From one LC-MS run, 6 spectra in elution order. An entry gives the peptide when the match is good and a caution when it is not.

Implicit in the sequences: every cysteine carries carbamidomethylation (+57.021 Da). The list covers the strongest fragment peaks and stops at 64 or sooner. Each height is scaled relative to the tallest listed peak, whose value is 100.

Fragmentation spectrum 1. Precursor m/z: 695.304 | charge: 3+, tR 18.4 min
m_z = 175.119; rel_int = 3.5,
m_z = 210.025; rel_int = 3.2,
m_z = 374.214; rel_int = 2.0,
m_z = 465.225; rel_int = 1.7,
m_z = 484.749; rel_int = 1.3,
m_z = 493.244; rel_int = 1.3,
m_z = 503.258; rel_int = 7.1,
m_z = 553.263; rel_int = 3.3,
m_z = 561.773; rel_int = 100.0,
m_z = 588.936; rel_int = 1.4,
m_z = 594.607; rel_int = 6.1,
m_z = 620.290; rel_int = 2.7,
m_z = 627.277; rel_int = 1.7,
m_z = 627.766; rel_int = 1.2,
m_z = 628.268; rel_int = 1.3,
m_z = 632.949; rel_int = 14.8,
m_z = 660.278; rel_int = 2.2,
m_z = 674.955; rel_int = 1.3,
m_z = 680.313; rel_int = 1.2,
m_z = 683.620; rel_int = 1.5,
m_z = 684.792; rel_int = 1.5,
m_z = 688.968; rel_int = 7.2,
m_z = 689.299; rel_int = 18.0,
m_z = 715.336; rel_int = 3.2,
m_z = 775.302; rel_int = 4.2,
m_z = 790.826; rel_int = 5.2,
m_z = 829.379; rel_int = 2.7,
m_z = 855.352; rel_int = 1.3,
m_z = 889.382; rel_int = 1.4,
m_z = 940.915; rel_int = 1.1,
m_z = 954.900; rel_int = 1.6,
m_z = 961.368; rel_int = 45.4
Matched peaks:
* 175.119 = y1
* 374.214 = y3
* 503.258 = y4
* 715.336 = y6
* 829.379 = y7
* 493.244 = y8^2
* 561.773 = y9^2
* 594.607 = y14^3
* 632.949 = y15^3
* 961.368 = b8
* 627.766 = b10^2
* 684.792 = b11^2
* 790.826 = b13^2
* 855.352 = b14^2
* 954.900 = b16^2
* 553.263 = y9-17^2
* 688.968 = p-18^3
* 689.299 = p-17^3
* 628.268 = b10^2+i
Peptide candidates:
1. ADDQMERDHRNPDEQAR selected as M+1 | 90%

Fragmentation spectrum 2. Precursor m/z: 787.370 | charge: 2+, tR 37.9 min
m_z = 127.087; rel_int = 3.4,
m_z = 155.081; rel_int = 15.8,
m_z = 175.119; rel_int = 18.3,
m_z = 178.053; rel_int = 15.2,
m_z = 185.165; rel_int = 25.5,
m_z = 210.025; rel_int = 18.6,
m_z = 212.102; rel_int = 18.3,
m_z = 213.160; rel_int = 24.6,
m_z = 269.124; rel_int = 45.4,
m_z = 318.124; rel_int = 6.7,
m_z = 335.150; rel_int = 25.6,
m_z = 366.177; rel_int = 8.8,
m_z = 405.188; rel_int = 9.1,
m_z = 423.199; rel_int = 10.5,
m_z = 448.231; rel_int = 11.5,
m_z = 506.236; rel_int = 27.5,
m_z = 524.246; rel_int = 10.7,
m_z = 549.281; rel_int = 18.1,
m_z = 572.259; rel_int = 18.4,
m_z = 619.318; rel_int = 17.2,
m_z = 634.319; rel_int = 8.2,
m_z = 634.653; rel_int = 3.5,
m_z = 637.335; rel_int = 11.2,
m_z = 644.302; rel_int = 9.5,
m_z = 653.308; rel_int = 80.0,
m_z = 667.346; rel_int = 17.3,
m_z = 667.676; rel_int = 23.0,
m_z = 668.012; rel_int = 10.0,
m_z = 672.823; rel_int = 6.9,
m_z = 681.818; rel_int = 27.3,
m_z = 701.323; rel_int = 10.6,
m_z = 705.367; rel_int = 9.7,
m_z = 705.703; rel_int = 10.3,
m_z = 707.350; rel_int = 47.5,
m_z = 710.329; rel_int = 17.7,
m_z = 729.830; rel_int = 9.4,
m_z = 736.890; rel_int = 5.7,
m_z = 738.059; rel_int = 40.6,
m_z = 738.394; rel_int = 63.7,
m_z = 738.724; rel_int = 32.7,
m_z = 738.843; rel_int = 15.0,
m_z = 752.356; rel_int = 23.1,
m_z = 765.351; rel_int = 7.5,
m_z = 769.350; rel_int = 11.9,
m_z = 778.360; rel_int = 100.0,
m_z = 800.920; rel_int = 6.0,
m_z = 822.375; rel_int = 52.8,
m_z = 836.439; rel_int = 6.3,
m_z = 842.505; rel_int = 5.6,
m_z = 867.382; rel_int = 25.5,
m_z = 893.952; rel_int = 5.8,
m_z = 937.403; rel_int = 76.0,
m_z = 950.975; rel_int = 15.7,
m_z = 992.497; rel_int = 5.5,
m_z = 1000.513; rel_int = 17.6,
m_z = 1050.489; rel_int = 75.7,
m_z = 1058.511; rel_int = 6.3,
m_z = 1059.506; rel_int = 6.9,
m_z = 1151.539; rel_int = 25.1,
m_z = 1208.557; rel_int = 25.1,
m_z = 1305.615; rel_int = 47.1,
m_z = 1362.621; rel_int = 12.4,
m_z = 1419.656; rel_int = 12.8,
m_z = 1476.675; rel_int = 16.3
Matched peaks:
* 175.119 = y1
* 335.150 = y2
* 448.231 = y3
* 549.281 = y4
* 707.350 = y6
* 822.375 = y7
* 937.403 = y8
* 1050.489 = y9
* 1151.539 = y10
* 1208.557 = y11
* 1305.615 = y12
* 653.308 = y12^2
* 1362.621 = y13
* 681.818 = y13^2
* 1419.656 = y14
* 710.329 = y14^2
* 1476.675 = y15
* 738.843 = y15^2
* 155.081 = b2
* 212.102 = b3
* 269.124 = b4
* 366.177 = b5
* 423.199 = b6
* 524.246 = b7
* 637.335 = b8
* 752.356 = b9
* 867.382 = b10
* 318.124 = y2-17
* 644.302 = y12-18^2
* 701.323 = y14-18^2
* 729.830 = y15-18^2
* 405.188 = b6-18
* 506.236 = b7-18
* 619.318 = b8-18
* 127.087 = a2
* 778.360 = p-18^2
Peptide candidates:
1. PGGGPGTLDDSATICR | 99%

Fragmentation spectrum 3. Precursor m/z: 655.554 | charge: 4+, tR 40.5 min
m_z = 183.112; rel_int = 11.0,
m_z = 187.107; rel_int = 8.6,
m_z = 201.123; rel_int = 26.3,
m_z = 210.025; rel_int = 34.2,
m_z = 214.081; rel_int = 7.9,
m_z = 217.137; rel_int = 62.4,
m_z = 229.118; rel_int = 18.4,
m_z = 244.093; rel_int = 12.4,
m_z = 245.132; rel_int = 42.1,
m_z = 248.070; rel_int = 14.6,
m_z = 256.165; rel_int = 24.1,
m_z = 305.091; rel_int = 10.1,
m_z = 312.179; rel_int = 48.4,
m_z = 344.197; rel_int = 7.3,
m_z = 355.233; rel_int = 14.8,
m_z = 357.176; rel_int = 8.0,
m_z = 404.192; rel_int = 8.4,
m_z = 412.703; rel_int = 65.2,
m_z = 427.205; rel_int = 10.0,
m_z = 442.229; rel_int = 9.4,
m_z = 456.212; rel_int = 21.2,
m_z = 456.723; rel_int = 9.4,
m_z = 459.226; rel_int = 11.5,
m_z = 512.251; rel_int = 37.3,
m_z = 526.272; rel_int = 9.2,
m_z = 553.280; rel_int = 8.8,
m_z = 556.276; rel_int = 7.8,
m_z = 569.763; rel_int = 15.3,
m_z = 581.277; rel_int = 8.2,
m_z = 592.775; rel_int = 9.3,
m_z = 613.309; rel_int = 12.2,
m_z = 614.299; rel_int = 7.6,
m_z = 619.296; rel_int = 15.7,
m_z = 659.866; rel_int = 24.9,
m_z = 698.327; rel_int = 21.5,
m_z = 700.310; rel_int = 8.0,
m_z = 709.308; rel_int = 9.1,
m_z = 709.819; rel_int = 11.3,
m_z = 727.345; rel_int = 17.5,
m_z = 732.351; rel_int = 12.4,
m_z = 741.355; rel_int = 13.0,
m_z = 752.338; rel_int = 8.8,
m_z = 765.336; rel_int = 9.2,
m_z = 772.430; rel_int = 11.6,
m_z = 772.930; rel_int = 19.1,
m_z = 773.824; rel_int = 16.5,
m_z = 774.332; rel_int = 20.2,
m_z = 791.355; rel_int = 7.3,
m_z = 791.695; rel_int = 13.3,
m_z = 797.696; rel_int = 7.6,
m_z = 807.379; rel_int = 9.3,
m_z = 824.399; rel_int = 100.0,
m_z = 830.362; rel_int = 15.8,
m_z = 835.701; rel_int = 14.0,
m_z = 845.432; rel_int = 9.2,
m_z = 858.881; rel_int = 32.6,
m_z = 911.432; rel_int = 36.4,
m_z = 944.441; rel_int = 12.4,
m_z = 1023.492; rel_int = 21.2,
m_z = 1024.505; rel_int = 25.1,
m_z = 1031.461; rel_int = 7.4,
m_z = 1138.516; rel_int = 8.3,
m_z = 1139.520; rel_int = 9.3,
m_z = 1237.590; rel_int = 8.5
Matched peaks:
* 312.179 = y2
* 427.205 = y3
* 526.272 = y4
* 613.309 = y5
* 727.345 = y6
* 824.399 = y7
* 412.703 = y7^2
* 911.432 = y8
* 456.212 = y8^2
* 1024.505 = y9
* 592.775 = y10^2
* 709.819 = y12^2
* 835.701 = y21^3
* 229.118 = b2
* 357.176 = b3
* 807.379 = y7-17
* 404.192 = y7-17^2
* 765.336 = y13-17^2
* 944.441 = y16-17^2
* 709.308 = b12-17^2
* 201.123 = a2
* 187.107 = int(SV)
* 244.093 = int(DQ)
Peptide candidates:
1. IDQENNETKQSFCLSPNSVDHR selected as M+1 | 95%

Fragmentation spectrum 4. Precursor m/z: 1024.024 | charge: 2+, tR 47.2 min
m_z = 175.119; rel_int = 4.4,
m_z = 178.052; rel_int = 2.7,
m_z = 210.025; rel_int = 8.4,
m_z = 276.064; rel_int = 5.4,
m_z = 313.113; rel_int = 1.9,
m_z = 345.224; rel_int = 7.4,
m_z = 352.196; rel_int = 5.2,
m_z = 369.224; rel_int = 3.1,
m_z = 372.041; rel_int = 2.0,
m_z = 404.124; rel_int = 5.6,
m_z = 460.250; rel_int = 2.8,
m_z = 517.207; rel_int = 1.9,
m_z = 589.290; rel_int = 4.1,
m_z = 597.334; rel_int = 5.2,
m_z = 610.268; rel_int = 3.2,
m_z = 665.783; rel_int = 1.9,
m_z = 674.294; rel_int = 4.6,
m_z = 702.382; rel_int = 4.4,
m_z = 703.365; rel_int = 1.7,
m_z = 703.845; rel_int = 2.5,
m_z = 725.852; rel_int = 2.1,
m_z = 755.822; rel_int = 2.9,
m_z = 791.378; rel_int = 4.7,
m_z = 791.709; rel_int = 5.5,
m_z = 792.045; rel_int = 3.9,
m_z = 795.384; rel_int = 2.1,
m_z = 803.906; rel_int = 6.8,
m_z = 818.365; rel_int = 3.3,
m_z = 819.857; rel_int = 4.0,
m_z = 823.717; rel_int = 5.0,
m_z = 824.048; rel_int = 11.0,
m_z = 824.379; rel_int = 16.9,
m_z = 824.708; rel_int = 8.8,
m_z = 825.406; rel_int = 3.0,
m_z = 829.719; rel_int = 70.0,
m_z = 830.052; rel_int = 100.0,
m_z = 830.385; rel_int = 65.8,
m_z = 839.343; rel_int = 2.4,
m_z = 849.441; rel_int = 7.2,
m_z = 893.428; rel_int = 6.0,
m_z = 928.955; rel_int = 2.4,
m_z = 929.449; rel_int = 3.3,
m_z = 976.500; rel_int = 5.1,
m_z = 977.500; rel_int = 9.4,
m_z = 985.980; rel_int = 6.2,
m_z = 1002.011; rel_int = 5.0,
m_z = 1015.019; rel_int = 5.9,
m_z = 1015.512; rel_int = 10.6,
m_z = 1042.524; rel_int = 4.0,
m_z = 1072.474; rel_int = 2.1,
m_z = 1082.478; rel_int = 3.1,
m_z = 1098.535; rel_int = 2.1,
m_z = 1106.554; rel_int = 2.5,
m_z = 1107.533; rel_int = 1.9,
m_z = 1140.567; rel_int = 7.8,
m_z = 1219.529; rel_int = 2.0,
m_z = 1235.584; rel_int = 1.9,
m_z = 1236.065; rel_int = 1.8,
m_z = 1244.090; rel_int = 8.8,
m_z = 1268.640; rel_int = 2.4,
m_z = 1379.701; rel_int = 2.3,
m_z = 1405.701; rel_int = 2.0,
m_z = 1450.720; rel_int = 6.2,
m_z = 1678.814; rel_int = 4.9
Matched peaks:
* 175.119 = y1
* 369.224 = y3
* 1450.720 = y15
* 725.852 = y15^2
* 803.906 = y16^2
* 597.334 = b5
* 1379.701 = b14
* 1678.814 = b17
* 352.196 = y3-17
* 976.500 = y10-18
* 589.290 = y12-18^2
* 795.384 = b16-18^2
* 1015.019 = p-18^2
* 1015.512 = p-17^2
Peptide candidates:
1. (+27.99)-IVAERPGTNSTGPAPMAPPR | 30%
2. something unlisted | 70%

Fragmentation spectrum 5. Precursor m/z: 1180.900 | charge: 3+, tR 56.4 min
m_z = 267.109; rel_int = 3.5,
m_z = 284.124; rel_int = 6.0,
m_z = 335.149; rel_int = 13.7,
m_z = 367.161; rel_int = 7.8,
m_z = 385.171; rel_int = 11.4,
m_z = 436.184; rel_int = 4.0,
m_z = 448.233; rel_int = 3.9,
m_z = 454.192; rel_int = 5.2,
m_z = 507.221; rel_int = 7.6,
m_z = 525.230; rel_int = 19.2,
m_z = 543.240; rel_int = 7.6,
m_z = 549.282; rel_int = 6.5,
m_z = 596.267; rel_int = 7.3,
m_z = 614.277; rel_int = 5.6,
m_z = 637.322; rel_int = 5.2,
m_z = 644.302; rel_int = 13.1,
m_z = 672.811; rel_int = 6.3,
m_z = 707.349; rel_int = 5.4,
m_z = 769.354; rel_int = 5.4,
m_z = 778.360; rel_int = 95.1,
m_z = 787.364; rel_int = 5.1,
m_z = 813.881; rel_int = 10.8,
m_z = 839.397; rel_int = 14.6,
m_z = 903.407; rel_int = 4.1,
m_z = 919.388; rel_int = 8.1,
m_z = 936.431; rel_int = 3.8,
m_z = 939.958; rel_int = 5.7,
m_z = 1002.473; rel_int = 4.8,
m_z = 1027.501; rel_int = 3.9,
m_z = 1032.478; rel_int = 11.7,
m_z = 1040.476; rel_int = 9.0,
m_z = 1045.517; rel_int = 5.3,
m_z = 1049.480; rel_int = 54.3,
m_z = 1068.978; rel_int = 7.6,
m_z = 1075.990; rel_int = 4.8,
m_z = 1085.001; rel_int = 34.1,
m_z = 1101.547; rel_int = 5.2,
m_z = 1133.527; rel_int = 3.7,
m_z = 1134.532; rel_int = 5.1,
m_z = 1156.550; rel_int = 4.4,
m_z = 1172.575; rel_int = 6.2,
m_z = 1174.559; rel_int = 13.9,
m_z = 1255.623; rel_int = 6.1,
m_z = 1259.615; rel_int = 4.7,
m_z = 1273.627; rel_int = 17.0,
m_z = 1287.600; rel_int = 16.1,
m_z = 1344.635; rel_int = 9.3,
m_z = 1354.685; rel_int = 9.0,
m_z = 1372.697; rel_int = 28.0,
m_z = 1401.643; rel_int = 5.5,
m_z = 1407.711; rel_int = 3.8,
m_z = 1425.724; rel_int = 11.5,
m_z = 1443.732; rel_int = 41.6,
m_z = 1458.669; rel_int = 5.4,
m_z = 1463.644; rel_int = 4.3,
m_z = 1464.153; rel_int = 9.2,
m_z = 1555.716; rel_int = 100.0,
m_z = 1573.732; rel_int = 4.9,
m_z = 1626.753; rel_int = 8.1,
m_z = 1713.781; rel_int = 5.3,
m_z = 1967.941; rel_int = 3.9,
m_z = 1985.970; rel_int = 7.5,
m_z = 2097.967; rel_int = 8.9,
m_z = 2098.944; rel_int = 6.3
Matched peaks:
* 335.149 = y2
* 448.233 = y3
* 549.282 = y4
* 707.349 = y6
* 919.388 = y8
* 1032.478 = y9
* 1133.527 = y10
* 1287.600 = y12
* 644.302 = y12^2
* 672.811 = y13^2
* 1401.643 = y14
* 1458.669 = y15
* 1555.716 = y16
* 778.360 = y16^2
* 1626.753 = y17
* 813.881 = y17^2
* 1713.781 = y18
* 936.431 = y20^2
* 2097.967 = y22
* 1049.480 = y22^2
* 1085.001 = y23^2
* 1134.532 = y24^2
* 1045.517 = b12
* 1174.559 = b13
* 1273.627 = b14
* 1372.697 = b15
* 1443.732 = b16
* 1985.970 = b22
* 769.354 = y16-18^2
* 1040.476 = y22-18^2
* 1075.990 = y23-18^2
* 1027.501 = b12-18
* 1156.550 = b13-18
* 1255.623 = b14-18
* 1354.685 = b15-18
* 1425.724 = b16-18
* 1967.941 = b22-18
* 284.124 = int(PEG)
* 385.171 = int(PEGT)
* 543.240 = int(PEGTSA)
Peptide candidates:
1. LASPSGSTSSGLEVVAPEGTSAPGGGPGTLD(-18.01)DSATICR | 45%
2. LASPSGSTSSGLEVVAPEGTSAPGGGPGTLDD(-18.01)SATICR | 45%
Same sequence; the site is what is uncertain.

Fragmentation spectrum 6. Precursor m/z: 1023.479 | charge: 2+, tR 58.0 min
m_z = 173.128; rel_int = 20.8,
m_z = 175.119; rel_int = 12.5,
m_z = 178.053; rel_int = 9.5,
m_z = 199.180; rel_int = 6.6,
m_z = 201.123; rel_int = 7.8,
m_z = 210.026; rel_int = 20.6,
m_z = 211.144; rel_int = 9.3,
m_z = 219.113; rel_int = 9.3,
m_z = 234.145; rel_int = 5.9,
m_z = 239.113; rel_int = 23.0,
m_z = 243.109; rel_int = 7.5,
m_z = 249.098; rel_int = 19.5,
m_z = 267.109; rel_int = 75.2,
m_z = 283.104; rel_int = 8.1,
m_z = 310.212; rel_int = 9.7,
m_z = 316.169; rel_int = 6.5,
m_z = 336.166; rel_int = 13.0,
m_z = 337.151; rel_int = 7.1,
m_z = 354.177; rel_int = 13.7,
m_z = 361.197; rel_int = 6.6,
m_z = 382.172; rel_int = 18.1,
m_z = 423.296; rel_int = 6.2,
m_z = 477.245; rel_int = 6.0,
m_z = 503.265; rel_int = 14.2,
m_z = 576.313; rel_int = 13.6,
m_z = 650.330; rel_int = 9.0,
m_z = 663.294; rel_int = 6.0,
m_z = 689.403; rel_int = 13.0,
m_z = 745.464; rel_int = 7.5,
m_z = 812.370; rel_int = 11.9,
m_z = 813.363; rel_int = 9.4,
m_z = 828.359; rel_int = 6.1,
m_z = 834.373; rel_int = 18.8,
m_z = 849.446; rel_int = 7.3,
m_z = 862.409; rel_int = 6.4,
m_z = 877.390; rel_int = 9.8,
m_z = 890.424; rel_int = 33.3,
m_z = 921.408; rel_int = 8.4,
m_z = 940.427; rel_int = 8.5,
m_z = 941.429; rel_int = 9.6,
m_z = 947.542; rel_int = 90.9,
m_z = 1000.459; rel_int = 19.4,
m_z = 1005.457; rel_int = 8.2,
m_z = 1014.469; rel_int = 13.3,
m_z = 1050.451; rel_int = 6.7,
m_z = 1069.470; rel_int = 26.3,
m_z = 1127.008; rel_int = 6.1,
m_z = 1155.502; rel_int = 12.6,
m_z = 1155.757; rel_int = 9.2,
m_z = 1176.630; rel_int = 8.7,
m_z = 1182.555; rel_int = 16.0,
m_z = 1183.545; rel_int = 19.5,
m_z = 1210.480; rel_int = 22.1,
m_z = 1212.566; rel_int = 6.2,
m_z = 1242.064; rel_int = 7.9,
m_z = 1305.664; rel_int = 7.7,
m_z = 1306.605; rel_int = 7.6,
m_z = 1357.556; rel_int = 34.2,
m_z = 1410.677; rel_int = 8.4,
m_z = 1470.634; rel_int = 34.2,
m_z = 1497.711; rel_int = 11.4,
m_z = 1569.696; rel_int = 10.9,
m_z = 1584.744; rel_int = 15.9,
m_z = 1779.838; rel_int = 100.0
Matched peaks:
* 175.119 = y1
* 361.197 = y2
* 812.370 = y6
* 940.427 = y7
* 1069.470 = y8
* 1182.555 = y9
* 1410.677 = y11
* 219.113 = b2
* 941.429 = y7+i
Peptide candidates:
1. AFNQSSN(+0.98)LIEQSNSYWR selected as M+1 | 85%
2. something unlisted | 15%

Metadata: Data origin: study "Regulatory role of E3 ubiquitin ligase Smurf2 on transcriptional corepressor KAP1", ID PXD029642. The sample was obtained from Homo sapiens. Experimental condition: strain: HEK293T; material: cells; genotype: FLAG-KAP1 overexpression. Peptides were generated by digestion with trypsin. Fragmentation by HCD; spectra measured on Q Exactive.